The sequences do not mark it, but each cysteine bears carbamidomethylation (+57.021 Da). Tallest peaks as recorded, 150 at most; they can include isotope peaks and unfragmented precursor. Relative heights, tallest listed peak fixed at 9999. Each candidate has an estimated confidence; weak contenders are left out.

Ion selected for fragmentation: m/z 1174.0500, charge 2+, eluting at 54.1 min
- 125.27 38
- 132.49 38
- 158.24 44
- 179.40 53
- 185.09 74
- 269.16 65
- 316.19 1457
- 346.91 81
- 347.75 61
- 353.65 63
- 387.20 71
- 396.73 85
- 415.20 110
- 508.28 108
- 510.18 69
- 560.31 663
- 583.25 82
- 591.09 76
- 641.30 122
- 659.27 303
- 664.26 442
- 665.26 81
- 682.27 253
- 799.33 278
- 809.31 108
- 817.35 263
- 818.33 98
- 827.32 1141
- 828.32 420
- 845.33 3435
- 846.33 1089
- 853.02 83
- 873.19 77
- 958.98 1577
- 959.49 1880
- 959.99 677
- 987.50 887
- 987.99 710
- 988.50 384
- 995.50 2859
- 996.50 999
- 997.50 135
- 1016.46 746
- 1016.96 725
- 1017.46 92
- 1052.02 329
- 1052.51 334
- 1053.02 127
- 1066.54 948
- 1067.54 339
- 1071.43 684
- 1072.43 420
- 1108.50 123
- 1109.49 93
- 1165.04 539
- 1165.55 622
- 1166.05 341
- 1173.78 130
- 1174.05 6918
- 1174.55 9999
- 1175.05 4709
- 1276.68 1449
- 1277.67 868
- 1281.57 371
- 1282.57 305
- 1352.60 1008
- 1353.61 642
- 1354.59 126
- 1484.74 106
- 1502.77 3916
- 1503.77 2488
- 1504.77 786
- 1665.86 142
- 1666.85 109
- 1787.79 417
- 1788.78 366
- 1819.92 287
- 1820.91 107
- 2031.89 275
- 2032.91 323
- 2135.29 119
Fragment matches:
| m/z | ion |
|---|---|
| 316.19 | y(3) +PSL |
| 560.31 | y(5) +PF |
| 995.50 | y(10) |
| 1066.54 | y(11) +A |
| 1276.68 | y(13) +PL |
| 1502.77 | y(15) +PE |
| 1819.92 | y(18) +PGY |
| 958.98 | y(19)++ +P |
| 987.50 | y(20)++ +G |
| 1052.02 | y(21)++ +E |
| 682.27 | b(7) |
| 845.33 | b(8) +Y |
| 1071.43 | b(10) +PE |
| 1281.57 | b(12) +PL |
| 1352.60 | b(13) +A |
| 1787.79 | b(18) |
| 2031.89 | b(20) +PF |
| 1016.46 | b(20)++ |
| 1108.50 | b(22)++ +PS |
| 1484.74 | y(15)-H2O |
| 510.18 | b(5)-H2O |
| 664.26 | b(7)-H2O |
| 827.32 | b(8)-H2O |
| 1165.04 | precursor-H2O++ |
| 1174.05 | precursor++ |
| 185.09 | SP internal |
| 415.20 | PPGY internal |
| 508.28 | PEPLA internal |
| 641.30 | PPGYPE internal |
| 665.26 | b(7)-H2O isotope |
| 828.32 | b(8)-H2O isotope |
| 846.33 | b(8) isotope |
| 959.49 | y(19)++ isotope |
| 959.99 | y(19)++ 2nd isotope |
| 987.99 | y(20)++ isotope |
| 988.50 | y(20)++ 2nd isotope |
| 996.50 | y(10) isotope |
| 997.50 | y(10) 2nd isotope |
| 1016.96 | b(20)++ isotope |
| 1017.46 | b(20)++ 2nd isotope |
| 1067.54 | y(11) isotope |
| 1072.43 | b(10) isotope |
| 1165.55 | precursor-H2O++ isotope |
| 1166.05 | precursor-H2O++ 2nd isotope |
| 1174.55 | precursor++ isotope |
| 1175.05 | precursor++ 2nd isotope |
| 1277.67 | y(13) isotope |
| 1282.57 | b(12) isotope |
| 1353.61 | b(13) isotope |
| 1503.77 | y(15) isotope |
| 1504.77 | y(15) 2nd isotope |
| 1788.78 | b(18) isotope |
Top candidate: EDEGPPGYPEPLAPGHGSPFPSL
ID confidence: confident, 99%
Also possible: none in contention
Modified residues: none | Elemental formula: C107H151N25O35 | Mass error: +2.1 ppm | Bonds covered: 12 of 22 | Protein: Transcription factor EB (TFEB, P19484) | Observed mass: 2346.085 Da

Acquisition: The sample analysed here came from Homo sapiens. Acquired with HCD fragmentation.